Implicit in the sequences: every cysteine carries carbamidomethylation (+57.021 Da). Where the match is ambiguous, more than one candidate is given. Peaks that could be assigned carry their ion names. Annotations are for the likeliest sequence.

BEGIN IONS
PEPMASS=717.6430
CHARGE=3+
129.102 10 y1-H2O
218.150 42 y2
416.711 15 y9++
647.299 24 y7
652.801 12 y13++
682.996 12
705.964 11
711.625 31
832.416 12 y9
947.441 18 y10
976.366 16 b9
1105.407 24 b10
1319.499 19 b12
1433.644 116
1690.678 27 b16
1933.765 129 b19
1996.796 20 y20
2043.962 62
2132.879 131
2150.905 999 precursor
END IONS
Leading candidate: [+26.0157]-KGTGDCSDEEVDGKADGADAK
Estimated confidence: 0.30
Measured neutral mass: 2149.907 Da

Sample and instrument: Sample from Mus musculus. Experimental condition: material: CD4+ effector T cells; extract: Strep-Tactin affinity purification of PD-1 complexes. Proteolysis: trypsin. The mass spectrometer was Orbitrap Fusion Lumos. The peak lists were processed by MaxQuant, which moves fragments of known charge to their 1+ m/z.